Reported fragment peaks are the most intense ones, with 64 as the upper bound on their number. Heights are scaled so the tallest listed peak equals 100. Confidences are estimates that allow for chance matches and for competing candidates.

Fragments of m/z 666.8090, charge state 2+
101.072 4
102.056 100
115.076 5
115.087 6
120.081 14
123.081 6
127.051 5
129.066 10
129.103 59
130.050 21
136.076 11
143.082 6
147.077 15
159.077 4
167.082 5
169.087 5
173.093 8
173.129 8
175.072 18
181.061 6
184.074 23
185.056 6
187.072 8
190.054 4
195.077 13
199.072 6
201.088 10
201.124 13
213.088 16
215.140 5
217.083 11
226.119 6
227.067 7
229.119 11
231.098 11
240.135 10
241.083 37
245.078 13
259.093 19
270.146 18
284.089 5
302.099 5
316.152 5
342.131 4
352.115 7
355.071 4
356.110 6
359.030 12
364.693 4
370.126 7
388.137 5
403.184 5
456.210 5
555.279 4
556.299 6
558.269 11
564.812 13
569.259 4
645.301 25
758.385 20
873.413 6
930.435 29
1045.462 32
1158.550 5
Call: SSLDGDLSGRYY
Confidence: 0.99
PTMs: none
Elemental formula: C57H85N15O22
Calculated mass: 1331.5994 Da
Share of listed intensity explained: 25%
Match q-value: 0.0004
Protein's organism: Mus musculus
Neutral mass: 1331.603 Da
Assigned peaks: 1045.462 -> y9 | 930.435 -> y8 | 645.301 -> y5 | 758.385 -> y6 | 270.146 -> b3-H2O | 175.072 -> b2 | 147.077 -> a2 | 558.269 -> y4 | 136.076 -> Imm-Y | 873.413 -> y7 | 1158.550 -> y10 | 403.184 -> b4 | 316.152 -> int(SLD)

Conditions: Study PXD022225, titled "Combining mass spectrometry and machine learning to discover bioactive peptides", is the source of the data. The material is from Mus musculus. The sample: material: brain; strain: C57BL/KS; genotype: Lepr db/+; health: lean control; time: age 15 weeks. No protease was added before measurement. Spectra were acquired by HCD fragmentation.